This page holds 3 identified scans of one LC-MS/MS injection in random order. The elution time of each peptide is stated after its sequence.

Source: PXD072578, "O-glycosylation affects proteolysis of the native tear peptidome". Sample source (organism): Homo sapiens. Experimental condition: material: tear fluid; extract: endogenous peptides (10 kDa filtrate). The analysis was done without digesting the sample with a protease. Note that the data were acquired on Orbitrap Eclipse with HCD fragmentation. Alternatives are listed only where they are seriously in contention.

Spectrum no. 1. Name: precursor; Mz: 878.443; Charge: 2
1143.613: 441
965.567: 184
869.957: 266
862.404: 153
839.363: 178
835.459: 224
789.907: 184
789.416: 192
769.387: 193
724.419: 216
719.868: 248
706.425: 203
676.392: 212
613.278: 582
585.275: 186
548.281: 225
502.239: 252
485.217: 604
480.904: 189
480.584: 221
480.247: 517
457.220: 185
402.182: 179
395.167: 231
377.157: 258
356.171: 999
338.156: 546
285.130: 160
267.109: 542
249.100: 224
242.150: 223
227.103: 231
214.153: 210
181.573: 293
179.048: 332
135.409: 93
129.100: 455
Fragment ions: [(179.048, "y1 +C(cam)"), (548.281, "y4 +KQL"), (676.392, "y5 +K"), (1143.613, "y9"), (769.387, "y12(2+) +HEQ"), (356.171, "b3 +AFH"), (485.217, "b4 +E"), (613.278, "b5 +Q"), (839.363, "b7 +PE"), (789.416, "b13(2+)"), (338.156, "b3-H2O"), (457.220, "a4"), (585.275, "a5"), (214.153, "LQ-CO internal"), (227.103, "PE internal"), (242.150, "LQ internal"), (267.109, "HE internal"), (377.157, "HEQ-H2O internal"), (395.167, "HEQ internal")]
Plausible peptides:
1. AFHEQPELQKKQLC(cam) (confidence 0.99)
Eluted at 30.2 min

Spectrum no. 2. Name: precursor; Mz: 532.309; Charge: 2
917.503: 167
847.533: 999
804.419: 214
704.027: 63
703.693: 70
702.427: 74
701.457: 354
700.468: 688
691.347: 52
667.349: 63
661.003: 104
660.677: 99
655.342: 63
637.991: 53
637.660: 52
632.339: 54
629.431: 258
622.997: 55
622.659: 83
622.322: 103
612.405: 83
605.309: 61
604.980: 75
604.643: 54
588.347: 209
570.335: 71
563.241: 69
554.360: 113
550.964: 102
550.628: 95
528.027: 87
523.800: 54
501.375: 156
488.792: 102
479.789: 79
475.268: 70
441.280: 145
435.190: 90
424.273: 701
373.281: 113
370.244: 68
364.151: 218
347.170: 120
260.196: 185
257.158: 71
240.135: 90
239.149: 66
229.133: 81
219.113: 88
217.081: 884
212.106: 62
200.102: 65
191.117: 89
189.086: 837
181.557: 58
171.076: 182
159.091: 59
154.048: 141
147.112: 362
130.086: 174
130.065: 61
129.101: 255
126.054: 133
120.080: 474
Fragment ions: [(147.112, "y1 +K"), (260.196, "y2 +L"), (373.281, "y3 +L"), (501.375, "y4 +K"), (629.431, "y5 +Q"), (700.468, "y6 +A"), (847.533, "y7 +F"), (424.273, "y7(2+)"), (488.792, "y8(2+) +E"), (217.081, "b2 +SE"), (364.151, "b3 +F"), (435.190, "b4 +A"), (563.241, "b5 +Q"), (691.347, "b6 +K"), (804.419, "b7 +L"), (917.503, "b8 +L"), (129.101, "y1-H2O"), (130.086, "y1-NH3"), (612.405, "y5-NH3"), (479.789, "y8-H2O(2+)"), (189.086, "a2"), (523.800, "precursor-NH3(2+)"), (191.117, "FA-CO internal"), (200.102, "AQ internal"), (219.113, "FA internal"), (257.158, "QK internal"), (347.170, "FAQ internal"), (370.244, "QKL internal"), (441.280, "AQKL internal"), (475.268, "FAQK internal"), (120.080, "Imm-F")]
Plausible peptides:
1. SEFAQKLLK (confidence 0.99)
Eluted at 35.6 min

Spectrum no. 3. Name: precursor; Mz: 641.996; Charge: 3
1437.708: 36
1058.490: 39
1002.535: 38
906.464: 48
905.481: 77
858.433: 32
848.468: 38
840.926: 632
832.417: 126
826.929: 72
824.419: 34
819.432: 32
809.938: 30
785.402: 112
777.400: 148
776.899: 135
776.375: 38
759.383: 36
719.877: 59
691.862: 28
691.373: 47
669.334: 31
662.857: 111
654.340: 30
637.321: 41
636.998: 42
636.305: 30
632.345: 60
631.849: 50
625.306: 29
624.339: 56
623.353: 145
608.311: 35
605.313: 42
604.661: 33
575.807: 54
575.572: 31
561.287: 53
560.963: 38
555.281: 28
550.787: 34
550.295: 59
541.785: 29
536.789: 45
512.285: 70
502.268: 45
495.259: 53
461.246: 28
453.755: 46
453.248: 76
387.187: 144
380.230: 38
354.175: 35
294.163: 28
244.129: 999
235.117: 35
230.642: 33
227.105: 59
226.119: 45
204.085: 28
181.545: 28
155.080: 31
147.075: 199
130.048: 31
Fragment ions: [(147.075, "y1 +Q"), (244.129, "y2 +P"), (495.259, "b5"), (623.353, "b6 +K"), (848.468, "b8 +PQ"), (905.481, "b9 +G"), (453.248, "b9(2+)"), (1002.535, "b10 +P"), (550.295, "b11(2+) +P"), (662.857, "b13(2+) +PQ"), (691.373, "b14(2+) +G"), (719.877, "b15(2+) +G"), (776.899, "b16(2+) +N"), (840.926, "b17(2+) +Q"), (130.048, "y1-NH3"), (226.119, "y2-H2O"), (227.105, "y2-NH3"), (354.175, "y3-H2O"), (541.785, "b11-NH3(2+)"), (654.340, "b13-NH3(2+)"), (832.417, "b17-NH3(2+)"), (636.305, "precursor-NH3(3+)"), (155.080, "PG internal"), (380.230, "PPGK internal"), (777.400, "b16(2+) 13C")]
Plausible peptides:
1. RSPPGKPQGPPPQGGNQPQ (confidence 0.98)
Eluted at 22.3 min